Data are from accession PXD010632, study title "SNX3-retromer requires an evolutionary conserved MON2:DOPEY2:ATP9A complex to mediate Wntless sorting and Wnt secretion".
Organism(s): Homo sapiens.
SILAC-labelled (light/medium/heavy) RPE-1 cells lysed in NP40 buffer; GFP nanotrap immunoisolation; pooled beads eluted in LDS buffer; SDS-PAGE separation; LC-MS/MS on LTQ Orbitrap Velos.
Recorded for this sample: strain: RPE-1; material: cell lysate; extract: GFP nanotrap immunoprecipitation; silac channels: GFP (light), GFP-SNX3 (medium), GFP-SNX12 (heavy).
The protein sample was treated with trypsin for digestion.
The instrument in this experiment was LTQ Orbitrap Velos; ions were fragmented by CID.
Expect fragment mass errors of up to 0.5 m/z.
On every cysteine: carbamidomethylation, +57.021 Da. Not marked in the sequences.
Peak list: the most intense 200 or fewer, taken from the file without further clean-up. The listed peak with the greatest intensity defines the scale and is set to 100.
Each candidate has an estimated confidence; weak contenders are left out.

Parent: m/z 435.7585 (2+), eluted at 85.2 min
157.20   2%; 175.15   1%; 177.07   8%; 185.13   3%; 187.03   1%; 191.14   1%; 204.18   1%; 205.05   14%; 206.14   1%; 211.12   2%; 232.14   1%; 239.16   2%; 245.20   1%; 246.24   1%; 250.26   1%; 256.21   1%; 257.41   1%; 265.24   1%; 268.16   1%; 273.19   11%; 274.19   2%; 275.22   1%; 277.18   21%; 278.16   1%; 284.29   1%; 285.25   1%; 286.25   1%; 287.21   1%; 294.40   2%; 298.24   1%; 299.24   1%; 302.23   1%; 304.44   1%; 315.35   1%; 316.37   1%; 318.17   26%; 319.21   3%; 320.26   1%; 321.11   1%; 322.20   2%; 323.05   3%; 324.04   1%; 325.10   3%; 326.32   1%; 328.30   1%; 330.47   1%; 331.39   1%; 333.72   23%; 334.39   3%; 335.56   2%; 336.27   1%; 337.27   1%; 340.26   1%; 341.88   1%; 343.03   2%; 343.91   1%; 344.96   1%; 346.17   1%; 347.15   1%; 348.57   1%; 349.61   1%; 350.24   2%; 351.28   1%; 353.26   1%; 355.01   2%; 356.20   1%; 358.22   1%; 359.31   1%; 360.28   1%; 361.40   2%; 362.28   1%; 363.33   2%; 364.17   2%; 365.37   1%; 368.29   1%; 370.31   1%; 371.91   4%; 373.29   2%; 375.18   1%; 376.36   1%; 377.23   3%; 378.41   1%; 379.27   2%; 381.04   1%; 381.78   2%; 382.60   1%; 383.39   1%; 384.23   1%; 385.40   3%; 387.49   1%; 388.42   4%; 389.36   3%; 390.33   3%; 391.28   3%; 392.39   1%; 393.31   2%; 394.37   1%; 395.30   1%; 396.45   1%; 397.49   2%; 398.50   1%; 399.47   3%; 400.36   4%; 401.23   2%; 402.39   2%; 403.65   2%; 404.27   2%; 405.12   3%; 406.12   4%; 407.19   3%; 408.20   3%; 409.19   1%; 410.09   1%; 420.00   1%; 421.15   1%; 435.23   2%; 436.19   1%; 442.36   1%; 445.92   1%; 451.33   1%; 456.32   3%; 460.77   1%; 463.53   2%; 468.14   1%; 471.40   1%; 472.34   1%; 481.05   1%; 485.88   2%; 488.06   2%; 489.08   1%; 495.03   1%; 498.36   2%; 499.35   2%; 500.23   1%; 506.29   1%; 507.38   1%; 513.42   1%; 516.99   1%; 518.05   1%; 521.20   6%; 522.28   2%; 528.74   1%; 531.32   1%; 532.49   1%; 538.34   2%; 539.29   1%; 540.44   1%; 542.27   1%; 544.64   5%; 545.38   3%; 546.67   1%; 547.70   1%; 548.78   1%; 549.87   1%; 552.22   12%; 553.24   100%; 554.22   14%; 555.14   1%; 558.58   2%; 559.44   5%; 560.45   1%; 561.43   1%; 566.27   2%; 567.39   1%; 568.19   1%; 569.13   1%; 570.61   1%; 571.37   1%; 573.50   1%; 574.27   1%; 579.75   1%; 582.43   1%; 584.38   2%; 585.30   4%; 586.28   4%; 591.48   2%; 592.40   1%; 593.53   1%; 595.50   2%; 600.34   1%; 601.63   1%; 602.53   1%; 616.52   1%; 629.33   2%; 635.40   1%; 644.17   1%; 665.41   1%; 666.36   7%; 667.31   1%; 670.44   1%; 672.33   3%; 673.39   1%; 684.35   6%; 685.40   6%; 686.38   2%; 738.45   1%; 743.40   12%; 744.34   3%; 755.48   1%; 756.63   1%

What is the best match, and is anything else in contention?
GFLPASLR(+10.01), 99%

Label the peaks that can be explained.
177.07 (a2+), 185.13 (y1+), 205.05 (b2+), 277.18 (y5++), 318.17 (b3+), 333.72 (y6++), 456.32 (y4+), 553.24 (y5+), 554.22 (y5+ 13C), 666.36 (y6+), 667.31 (y6+ 13C)

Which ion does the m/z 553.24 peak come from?
Ion: y5+. m/z: 553.24. Corresponds to the last 5 residues (PASLR), charge 1+.

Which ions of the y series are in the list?
y1, y4, y5 and y6.

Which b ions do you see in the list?
b2 and b3.